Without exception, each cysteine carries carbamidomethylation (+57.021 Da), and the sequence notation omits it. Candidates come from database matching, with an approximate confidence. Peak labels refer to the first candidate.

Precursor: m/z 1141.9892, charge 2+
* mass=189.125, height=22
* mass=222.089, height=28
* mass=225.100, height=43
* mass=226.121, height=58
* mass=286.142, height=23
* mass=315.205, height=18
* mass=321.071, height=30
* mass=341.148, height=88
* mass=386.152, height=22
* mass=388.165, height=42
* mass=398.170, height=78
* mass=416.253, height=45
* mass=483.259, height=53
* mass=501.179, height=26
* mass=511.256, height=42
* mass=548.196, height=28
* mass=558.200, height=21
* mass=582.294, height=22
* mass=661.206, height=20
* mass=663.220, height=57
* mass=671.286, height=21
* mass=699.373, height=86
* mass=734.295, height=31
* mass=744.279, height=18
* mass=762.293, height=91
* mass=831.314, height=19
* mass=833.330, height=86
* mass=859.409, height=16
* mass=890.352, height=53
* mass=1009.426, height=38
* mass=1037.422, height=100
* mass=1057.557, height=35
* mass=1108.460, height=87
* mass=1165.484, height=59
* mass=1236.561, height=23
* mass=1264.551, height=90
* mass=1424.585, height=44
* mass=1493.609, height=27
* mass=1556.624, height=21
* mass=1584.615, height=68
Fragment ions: 189.125 (y2 +AV), 699.373 (y7), 859.409 (y8 +C), 225.100 (b2 +SH), 388.165 (b3 +Y), 548.196 (b4 +C), 663.220 (b5 +D), 762.293 (b6 +V), 833.330 (b7 +A), 890.352 (b8 +G), 1037.422 (b9 +F), 1108.460 (b10 +A), 1165.484 (b11 +G), 1264.551 (b12 +V), 1424.585 (b13 +C), 1584.615 (b14 +C), 744.279 (b6-H2O), 734.295 (a6), 1009.426 (a9), 1236.561 (a12), 1556.624 (a14), 226.121 (internal PQ), 286.142 (internal DVA), 321.071 (internal CC), 341.148 (internal PQD), 386.152 (internal CPQ), 398.170 (internal PQDG), 501.179 (internal CPQD), 511.256 (internal PQDGI), 582.294 (internal PQDGIA)
Possible sequences:
1. SHYCDVAGFAGVCCPQDGIAV: almost certain, 99%
Modifications: only the fixed ones
Precursor error: +3.7 ppm
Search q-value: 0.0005
Neutral mass: 2281.964 Da
Residues the ladder does not order: S1-H2, P15-I19, A20-V21

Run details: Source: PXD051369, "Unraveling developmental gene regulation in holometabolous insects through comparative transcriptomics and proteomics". Source organism: Bombyx mori. The sample: material: whole animal; time: egg, freshly laid (white); stage: egg. Enzyme: trypsin. The spectra come from Orbitrap Exploris 480, and fragmentation was by HCD.